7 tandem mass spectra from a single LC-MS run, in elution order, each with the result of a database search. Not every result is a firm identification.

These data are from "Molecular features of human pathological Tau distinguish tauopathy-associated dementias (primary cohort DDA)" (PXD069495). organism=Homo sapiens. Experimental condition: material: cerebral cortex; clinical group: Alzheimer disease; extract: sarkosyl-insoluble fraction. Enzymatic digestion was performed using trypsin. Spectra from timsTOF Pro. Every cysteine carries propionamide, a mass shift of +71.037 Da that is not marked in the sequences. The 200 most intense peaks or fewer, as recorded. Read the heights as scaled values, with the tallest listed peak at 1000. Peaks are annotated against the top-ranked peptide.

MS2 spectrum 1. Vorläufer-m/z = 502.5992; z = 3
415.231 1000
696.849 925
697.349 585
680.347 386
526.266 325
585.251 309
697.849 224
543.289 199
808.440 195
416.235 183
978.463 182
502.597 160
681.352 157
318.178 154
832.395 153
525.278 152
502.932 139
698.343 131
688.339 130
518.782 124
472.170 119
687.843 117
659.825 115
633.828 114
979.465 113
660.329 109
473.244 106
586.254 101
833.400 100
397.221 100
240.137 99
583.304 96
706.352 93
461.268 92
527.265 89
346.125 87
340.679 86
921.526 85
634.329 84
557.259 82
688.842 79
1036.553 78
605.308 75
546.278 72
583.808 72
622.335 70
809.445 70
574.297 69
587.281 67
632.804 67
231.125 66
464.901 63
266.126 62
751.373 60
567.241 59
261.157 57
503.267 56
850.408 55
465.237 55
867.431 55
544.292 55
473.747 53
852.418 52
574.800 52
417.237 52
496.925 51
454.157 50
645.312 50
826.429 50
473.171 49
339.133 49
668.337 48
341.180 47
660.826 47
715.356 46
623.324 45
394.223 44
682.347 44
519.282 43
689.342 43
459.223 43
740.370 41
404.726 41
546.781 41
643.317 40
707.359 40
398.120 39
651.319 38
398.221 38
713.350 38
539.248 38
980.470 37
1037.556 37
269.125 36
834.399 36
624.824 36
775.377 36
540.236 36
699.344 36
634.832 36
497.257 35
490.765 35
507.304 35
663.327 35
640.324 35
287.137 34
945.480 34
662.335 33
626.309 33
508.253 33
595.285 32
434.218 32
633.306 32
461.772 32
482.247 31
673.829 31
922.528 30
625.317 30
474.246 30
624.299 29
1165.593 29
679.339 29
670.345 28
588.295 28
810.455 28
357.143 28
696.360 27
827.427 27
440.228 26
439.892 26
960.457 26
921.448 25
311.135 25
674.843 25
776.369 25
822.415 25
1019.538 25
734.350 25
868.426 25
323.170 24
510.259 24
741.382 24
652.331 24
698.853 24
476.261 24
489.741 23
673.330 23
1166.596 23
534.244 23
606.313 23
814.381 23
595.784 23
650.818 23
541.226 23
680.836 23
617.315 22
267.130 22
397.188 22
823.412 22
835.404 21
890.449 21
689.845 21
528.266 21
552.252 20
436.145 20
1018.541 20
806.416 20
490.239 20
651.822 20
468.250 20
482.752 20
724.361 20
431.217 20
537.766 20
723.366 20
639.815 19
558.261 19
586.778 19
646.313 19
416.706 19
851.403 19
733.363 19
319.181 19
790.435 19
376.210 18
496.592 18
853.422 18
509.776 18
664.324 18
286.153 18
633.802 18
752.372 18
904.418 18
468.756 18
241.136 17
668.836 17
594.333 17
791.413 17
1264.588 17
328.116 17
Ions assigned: 261.157 y(3) +GGK, 318.178 y(4) +G, 415.231 y(5) +P, 543.289 y(6) +Q, 680.347 y(7) +H, 340.679 y(7)^2, 808.440 y(8) +K, 404.726 y(8)^2, 921.526 y(9) +L, 461.268 y(9)^2, 1018.541 y(10) +N[Ammonia-loss], 509.776 y(10)^2, 574.297 y(11)^2 +E, 624.824 y(12)^2 +T, 668.337 y(13)^2 +S, 696.849 y(14)^2 +G, 464.901 y(14)^3, 585.251 b(6), 826.429 b(8) +LK, 482.247 b(9)^2 +H, 546.278 b(10)^2 +Q, 623.324 b(12)^2 +PG, 526.266 y(6)-NH3, 663.327 y(7)-NH3, 791.413 y(8)-NH3, 659.825 y(13)-NH3^2, 687.843 y(14)-H2O^2, 688.339 y(14)-NH3^2, 240.137 b(3)-H2O, 567.241 b(6)-H2O, 945.480 b(9)-H2O, 473.244 b(9)-H2O^2, 537.766 b(10)-NH3^2, 643.317 b(13)-NH3^2, 557.259 a(6), 496.592 precursor-H2O^3, 496.925 precursor-NH3^3, 502.597 precursor^3, 266.126 internal HQ, 269.125 internal PGGG, 328.116 internal TEN[Ammonia-loss], 394.223 internal KHQ, 476.261 internal N[Ammonia-loss]LKH, 507.304 internal LKHQ, 267.130 internal HQ 13C, 319.181 y(4) 13C, 341.180 y(7)^2 13C, 416.235 y(5) 13C, 417.237 y(5) 13C2, 461.772 y(9)^2 13C, 465.237 y(14)^3 13C, 473.747 b(9)-H2O^2 13C, 474.246 b(9)-H2O^2 13C2, 482.752 b(9)^2 13C, 497.257 precursor-NH3^3 13C, 502.932 precursor^3 13C, 503.267 precursor^3 13C2, 527.265 y(6)-NH3 13C, 528.266 y(6)-NH3 13C2, 544.292 y(6) 13C, 546.781 b(10)^2 13C, 558.261 a(6) 13C, 574.800 y(11)^2 13C, 586.254 b(6) 13C, 660.329 y(13)-NH3^2 13C, 660.826 y(13)-NH3^2 13C2, 668.836 y(13)^2 13C, 681.352 y(7) 13C, 688.842 y(14)-NH3^2 13C, 689.342 y(14)-NH3^2 13C2, 689.845 y(14)-NH3^2 13C3, 697.349 y(14)^2 13C, 697.849 y(14)^2 13C2, 809.445 y(8) 13C, 810.455 y(8) 13C2, 827.427 b(8) 13C, 922.528 y(9) 13C, 1019.538 y(10) 13C
Putative IDs: {"IGSTEN[Ammonia-loss]LKHQPGGGK": "likely"}

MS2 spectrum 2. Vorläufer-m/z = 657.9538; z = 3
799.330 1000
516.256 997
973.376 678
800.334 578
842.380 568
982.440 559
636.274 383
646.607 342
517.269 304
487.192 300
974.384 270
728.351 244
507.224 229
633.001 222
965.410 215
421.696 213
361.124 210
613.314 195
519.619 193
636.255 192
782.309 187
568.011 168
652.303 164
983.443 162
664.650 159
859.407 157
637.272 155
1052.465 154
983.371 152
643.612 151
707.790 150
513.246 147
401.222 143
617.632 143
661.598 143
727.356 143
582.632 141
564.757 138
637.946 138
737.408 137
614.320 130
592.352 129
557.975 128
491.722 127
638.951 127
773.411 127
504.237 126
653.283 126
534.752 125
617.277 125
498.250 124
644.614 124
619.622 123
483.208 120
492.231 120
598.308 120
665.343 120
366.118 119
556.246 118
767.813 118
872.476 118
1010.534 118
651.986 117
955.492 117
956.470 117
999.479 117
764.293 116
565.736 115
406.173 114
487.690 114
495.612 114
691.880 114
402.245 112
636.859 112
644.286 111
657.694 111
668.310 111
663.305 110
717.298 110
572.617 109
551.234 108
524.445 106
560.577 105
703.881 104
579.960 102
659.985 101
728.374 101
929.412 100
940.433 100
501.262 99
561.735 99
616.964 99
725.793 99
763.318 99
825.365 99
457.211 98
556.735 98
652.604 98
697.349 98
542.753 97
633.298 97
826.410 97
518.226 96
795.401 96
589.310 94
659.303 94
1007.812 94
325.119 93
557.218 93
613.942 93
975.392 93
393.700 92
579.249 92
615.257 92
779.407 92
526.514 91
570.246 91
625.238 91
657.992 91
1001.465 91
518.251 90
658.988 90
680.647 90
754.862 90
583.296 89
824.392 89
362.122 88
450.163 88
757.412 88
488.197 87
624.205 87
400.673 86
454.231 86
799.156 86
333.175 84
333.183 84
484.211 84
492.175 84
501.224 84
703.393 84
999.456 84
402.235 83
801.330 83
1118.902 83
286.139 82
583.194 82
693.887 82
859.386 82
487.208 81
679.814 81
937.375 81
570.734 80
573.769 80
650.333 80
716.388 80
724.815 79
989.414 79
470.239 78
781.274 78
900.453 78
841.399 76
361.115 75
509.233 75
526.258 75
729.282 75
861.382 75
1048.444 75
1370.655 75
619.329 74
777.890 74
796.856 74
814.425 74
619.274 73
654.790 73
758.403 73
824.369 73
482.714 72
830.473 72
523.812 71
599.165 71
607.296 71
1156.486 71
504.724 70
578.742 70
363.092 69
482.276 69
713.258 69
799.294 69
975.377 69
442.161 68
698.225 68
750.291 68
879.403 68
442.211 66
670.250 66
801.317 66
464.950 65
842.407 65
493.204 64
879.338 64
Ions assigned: 333.175 y(3) +GEK, 507.224 y(4) +C, 636.274 y(5) +E, 799.330 y(6) +Y, 973.376 y(7) +C, 487.192 y(7)^2, 401.222 b(3) +RPF, 516.256 b(4) +D, 613.314 b(5) +P, 727.356 b(6) +N, 842.380 b(7) +D, 421.696 b(7)^2, 668.310 b(10)^2 +RCY, 782.309 y(6)-NH3, 556.246 y(8)-H2O^2, 556.735 y(8)-NH3^2, 498.250 b(4)-H2O, 824.369 b(7)-H2O, 825.365 b(7)-NH3, 442.161 internal DPND, 457.211 internal PFDP, 487.690 y(7)^2 13C, 614.320 b(5) 13C, 637.272 y(5) 13C, 800.334 y(6) 13C, 801.330 y(6) 13C2, 974.384 y(7) 13C, 975.392 y(7) 13C2
Putative IDs: {"RPFDPNDRCYECGEK isolated at M+1": "confident"}
PTMs: only the fixed ones | Bond coverage: 10 of 14 | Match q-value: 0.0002

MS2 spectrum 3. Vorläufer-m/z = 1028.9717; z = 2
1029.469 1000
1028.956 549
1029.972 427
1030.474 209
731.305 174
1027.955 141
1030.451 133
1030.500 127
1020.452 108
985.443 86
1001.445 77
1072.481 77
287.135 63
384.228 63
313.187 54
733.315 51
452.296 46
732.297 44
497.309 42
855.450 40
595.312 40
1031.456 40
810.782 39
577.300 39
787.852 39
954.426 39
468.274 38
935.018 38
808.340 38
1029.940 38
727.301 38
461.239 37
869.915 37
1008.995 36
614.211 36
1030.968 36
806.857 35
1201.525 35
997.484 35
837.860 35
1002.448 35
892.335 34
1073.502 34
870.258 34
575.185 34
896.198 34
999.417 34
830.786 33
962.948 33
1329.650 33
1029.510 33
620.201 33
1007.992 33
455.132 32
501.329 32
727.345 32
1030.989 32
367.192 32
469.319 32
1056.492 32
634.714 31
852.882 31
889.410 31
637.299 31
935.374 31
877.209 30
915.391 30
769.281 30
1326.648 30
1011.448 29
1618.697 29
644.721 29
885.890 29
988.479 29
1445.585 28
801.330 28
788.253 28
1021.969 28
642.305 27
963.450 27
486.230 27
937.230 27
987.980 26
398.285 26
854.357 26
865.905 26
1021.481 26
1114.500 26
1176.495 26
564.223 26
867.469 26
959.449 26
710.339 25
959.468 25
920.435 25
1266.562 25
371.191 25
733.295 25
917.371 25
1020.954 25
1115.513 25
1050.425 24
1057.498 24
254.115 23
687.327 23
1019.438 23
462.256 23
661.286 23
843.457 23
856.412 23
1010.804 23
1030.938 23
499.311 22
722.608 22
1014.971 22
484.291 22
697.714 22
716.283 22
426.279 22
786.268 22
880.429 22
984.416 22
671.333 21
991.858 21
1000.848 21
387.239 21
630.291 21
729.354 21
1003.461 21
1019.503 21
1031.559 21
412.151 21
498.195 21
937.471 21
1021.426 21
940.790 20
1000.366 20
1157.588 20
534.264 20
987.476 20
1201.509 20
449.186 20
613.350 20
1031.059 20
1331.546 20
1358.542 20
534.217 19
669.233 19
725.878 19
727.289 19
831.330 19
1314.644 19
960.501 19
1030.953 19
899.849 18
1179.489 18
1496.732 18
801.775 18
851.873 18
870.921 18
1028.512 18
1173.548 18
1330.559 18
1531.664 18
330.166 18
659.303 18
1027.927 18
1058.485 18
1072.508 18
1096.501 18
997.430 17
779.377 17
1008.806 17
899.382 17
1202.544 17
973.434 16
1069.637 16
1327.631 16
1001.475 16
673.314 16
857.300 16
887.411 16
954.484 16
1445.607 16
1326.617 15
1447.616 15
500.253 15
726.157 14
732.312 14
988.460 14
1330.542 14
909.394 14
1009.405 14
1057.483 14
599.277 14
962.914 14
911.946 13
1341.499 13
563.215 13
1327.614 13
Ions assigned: 287.135 y(3) +PGN, 563.215 y(5) +M[Oxidation]E, 731.305 y(7) +PA, 887.411 y(8) +R, 1001.445 y(10) +GG, 1072.481 y(11) +A, 1201.525 y(12) +E, 1330.559 y(13) +E, 1445.585 y(14) +D, 313.187 b(3) +LQA, 384.228 b(4) +A, 497.309 b(5) +L, 856.412 b(8) +DDE, 985.443 b(9) +E, 1056.492 b(10) +A, 1326.648 b(13) +GGR, 885.890 b(17)^2, 962.948 b(19)^2 +PG, 880.429 y(9)-CH4SO, 984.416 y(10)-NH3, 899.382 y(18)-H2O^2, 367.192 b(4)-NH3, 595.312 b(6)-NH3, 710.339 b(7)-NH3, 1096.501 b(11)-NH3, 954.426 b(19)-NH3^2, 1020.452 precursor-NH3^2, 371.191 internal AALD, 732.312 y(7) 13C, 963.450 b(19)^2 13C, 1002.448 y(10) 13C, 1020.954 precursor-NH3^2 13C, 1057.498 b(10) 13C
Putative IDs: {"LQAALDDEEAGGRPAM[Oxidation]EPGN": "probable", "LQAALDDEEAGGRP[Oxidation]AMEPGN": "unlikely"}
PTMs: oxidation on M16 | Bond coverage: 13 of 19 | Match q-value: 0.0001 | Peptide ends: one end was not made by the enzyme

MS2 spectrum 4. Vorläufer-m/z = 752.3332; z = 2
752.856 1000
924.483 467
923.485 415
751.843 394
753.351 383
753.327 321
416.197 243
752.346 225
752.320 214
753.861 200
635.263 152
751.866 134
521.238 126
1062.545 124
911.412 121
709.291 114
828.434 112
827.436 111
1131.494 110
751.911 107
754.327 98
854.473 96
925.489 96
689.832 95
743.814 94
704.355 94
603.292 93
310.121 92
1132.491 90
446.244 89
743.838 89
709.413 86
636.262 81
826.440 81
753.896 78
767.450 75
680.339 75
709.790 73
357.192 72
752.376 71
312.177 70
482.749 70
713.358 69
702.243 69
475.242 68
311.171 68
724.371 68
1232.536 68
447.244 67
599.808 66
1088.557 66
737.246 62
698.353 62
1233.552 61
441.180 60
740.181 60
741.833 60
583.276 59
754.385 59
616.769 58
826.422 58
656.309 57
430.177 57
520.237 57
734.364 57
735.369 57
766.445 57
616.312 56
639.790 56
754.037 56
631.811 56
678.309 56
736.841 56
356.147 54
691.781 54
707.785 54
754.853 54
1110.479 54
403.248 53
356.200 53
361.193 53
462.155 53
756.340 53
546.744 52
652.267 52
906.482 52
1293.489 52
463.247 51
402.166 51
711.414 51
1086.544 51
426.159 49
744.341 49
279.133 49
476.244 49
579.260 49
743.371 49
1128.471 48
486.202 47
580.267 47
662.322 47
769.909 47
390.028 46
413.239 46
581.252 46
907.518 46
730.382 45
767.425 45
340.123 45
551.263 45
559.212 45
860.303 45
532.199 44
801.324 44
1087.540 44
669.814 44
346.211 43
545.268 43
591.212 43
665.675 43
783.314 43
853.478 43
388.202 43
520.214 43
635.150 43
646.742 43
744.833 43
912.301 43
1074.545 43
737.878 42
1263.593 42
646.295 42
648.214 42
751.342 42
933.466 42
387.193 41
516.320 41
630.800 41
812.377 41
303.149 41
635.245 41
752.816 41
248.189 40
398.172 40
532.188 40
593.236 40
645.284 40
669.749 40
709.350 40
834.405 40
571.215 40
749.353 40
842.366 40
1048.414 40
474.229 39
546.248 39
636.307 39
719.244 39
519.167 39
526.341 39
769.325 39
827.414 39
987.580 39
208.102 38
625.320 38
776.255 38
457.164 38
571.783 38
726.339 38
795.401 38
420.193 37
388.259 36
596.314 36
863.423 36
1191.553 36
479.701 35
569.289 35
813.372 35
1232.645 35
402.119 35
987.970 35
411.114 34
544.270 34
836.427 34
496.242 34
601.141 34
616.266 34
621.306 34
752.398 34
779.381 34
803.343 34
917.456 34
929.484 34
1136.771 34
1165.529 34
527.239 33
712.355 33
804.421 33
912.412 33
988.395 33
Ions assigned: 520.237 y(4), 635.263 y(5) +N[Deamidated], 911.412 y(7) +YL, 1131.494 y(9) +GY, 1232.536 y(10) +T, 616.769 y(10)^2, 430.177 b(4), 593.236 b(5) +Y, 743.814 precursor-NH3^2, 752.320 precursor^2, 636.262 y(5) 13C, 912.412 y(7) 13C, 1132.491 y(9) 13C
Putative IDs: {"CPTGYYLN[Deamidated]EDTR": "likely"}

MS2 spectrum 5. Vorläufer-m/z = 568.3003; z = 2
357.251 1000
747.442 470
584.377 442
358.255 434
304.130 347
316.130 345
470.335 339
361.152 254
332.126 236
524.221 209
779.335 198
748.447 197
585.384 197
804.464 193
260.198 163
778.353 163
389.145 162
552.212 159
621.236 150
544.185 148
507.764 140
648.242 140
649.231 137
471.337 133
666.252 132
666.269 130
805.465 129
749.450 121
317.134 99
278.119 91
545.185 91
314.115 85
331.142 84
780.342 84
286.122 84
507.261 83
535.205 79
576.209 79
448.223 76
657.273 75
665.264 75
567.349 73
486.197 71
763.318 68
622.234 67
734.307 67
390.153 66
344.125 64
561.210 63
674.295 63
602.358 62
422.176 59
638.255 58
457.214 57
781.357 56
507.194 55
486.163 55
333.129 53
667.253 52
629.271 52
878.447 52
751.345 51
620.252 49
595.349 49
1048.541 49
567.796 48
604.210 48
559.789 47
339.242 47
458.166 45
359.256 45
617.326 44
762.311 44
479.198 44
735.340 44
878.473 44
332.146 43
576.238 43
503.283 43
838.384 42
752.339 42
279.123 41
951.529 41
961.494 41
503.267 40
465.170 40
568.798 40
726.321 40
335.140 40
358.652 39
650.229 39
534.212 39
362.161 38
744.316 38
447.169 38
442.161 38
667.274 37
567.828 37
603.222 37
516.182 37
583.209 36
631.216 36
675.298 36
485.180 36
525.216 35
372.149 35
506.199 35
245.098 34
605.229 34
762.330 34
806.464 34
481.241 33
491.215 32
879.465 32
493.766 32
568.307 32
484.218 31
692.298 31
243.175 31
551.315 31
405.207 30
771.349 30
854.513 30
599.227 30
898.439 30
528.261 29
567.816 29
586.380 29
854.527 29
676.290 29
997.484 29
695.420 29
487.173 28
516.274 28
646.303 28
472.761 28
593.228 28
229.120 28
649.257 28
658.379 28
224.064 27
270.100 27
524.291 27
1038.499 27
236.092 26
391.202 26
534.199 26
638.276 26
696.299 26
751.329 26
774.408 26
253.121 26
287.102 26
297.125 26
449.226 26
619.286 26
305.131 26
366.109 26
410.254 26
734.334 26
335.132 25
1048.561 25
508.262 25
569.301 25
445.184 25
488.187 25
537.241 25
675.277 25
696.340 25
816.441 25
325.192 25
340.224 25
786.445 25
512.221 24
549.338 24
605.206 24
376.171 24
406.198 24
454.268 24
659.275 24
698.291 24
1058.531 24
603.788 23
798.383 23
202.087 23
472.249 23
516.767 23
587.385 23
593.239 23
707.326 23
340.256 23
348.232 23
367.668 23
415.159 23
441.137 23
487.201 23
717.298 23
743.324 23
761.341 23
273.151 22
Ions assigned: 260.198 y(2) +LK, 357.251 y(3) +P, 470.335 y(4) +I, 584.377 y(5) +N, 747.442 y(6) +Y, 804.464 y(7) +G, 951.529 y(8) +F, 1048.541 y(9) +N[Ammonia-loss], 332.126 b(3) +SN[Ammonia-loss]F, 389.145 b(4) +G, 552.212 b(5) +Y, 666.252 b(6) +N, 779.335 b(7) +I, 243.175 y(2)-NH3, 339.242 y(3)-H2O, 340.224 y(3)-NH3, 314.115 b(3)-H2O, 534.199 b(5)-H2O, 648.242 b(6)-H2O, 649.231 b(6)-NH3, 762.311 b(7)-NH3, 304.130 a(3), 361.152 a(4), 638.255 a(6), 751.345 a(7), 448.223 internal GYNI, 305.131 a(3) 13C, 333.129 b(3) 13C, 358.255 y(3) 13C, 359.256 y(3) 13C2, 390.153 b(4) 13C, 449.226 internal GYNI 13C, 471.337 y(4) 13C, 585.384 y(5) 13C, 650.229 b(6)-NH3 13C, 667.253 b(6) 13C, 748.447 y(6) 13C, 749.450 y(6) 13C2, 780.342 b(7) 13C, 805.465 y(7) 13C, 806.464 y(7) 13C2
Putative IDs: {"SN[Ammonia-loss]FGYNIPLK": "likely"}

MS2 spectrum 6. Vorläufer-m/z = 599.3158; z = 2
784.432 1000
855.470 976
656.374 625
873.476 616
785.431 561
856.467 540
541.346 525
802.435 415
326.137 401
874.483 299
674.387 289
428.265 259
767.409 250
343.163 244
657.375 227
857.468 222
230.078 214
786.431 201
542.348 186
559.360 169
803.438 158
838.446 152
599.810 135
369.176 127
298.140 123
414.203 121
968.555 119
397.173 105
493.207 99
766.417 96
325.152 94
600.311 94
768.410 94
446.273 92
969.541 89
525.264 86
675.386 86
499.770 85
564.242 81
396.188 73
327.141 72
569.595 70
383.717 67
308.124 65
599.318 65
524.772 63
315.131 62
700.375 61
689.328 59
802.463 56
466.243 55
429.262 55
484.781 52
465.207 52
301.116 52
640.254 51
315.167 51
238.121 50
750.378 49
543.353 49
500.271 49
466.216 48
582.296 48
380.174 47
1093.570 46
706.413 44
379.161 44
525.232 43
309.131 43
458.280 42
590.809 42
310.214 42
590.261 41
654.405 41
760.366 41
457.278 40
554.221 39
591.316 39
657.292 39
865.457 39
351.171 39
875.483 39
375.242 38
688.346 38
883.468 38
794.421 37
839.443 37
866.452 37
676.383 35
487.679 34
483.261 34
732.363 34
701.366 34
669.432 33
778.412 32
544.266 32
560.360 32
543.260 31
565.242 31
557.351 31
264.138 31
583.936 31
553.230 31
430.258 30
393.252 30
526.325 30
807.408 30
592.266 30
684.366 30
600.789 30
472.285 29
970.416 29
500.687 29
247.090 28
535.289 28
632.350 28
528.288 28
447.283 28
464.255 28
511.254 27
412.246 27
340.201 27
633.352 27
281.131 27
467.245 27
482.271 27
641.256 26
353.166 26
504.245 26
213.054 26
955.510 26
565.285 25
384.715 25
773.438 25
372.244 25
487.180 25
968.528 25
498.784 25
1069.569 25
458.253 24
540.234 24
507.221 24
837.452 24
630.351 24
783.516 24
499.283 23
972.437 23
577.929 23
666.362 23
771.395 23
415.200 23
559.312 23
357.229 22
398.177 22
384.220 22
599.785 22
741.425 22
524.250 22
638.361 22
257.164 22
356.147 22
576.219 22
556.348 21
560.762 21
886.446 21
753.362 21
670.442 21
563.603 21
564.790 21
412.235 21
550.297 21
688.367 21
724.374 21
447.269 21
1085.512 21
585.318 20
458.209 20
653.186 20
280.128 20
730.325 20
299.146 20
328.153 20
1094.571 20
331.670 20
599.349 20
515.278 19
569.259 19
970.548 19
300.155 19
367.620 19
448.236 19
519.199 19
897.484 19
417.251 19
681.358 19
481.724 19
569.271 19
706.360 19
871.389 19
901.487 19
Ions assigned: none
Putative IDs: no peptide assigned

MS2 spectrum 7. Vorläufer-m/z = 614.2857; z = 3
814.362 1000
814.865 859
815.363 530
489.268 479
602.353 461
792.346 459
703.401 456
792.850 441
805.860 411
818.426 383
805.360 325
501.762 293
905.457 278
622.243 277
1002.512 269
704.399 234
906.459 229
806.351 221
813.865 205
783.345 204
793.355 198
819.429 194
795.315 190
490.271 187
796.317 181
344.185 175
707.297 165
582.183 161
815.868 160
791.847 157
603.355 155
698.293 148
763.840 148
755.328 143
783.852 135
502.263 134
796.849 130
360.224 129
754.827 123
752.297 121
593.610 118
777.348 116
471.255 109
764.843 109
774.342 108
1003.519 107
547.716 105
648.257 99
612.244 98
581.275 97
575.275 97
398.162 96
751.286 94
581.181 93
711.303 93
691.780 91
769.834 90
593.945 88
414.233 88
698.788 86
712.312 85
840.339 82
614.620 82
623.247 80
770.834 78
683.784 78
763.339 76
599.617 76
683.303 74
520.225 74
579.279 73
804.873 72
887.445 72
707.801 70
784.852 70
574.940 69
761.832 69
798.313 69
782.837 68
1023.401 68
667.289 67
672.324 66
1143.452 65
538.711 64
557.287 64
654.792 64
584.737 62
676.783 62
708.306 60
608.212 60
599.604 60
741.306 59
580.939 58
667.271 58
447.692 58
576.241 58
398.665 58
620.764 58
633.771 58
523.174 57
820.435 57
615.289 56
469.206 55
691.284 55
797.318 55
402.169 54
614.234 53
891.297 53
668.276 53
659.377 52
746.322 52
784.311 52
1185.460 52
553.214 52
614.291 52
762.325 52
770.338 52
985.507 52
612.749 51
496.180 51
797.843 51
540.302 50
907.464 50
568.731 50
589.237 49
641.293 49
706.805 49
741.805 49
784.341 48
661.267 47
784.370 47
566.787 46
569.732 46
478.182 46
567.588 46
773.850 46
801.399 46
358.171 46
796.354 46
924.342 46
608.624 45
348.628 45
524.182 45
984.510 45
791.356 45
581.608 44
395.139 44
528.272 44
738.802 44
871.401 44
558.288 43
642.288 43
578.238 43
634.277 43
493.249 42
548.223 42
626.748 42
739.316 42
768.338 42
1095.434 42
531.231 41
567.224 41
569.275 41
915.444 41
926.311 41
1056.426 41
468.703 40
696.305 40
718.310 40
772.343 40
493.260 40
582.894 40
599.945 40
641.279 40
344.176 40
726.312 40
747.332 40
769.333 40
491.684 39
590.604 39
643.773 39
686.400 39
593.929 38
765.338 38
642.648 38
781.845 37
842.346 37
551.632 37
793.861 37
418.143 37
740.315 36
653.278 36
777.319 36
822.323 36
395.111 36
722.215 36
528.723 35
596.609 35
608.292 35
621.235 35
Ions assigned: 360.224 y(3) +NVK, 489.268 y(4) +E, 602.353 y(5) +I, 703.401 y(6) +T, 818.426 y(7) +D, 905.457 y(8) +S, 1002.512 y(9) +P, 501.762 y(9)^2, 706.805 y(12)^2 +E[Cation:Fe]VE, 763.339 y(13)^2 +L, 813.865 y(14)^2 +T, 471.255 y(4)-H2O, 801.399 y(7)-NH3, 887.445 y(8)-H2O, 984.510 y(9)-H2O, 493.249 y(9)-NH3^2, 557.287 y(10)-H2O^2, 698.293 y(12)-NH3^2, 754.827 y(13)-NH3^2, 805.360 y(14)-NH3^2, 608.292 precursor-H2O^3, 614.291 precursor^3, 344.185 internal TIE, 490.271 y(4) 13C, 502.263 y(9)^2 13C, 603.355 y(5) 13C, 608.624 precursor-H2O^3 13C, 614.620 precursor^3 13C, 698.788 y(12)-NH3^2 13C, 704.399 y(6) 13C, 755.328 y(13)-NH3^2 13C, 805.860 y(14)-NH3^2 13C, 819.429 y(7) 13C, 820.435 y(7) 13C2, 906.459 y(8) 13C, 907.464 y(8) 13C2, 985.507 y(9)-H2O 13C, 1003.519 y(9) 13C
Putative IDs: {"TITLEVEPSDTIENVK and an iron(III) ion in place of three protons (+52.911 Da), position not fixed by the fragments": "probable"}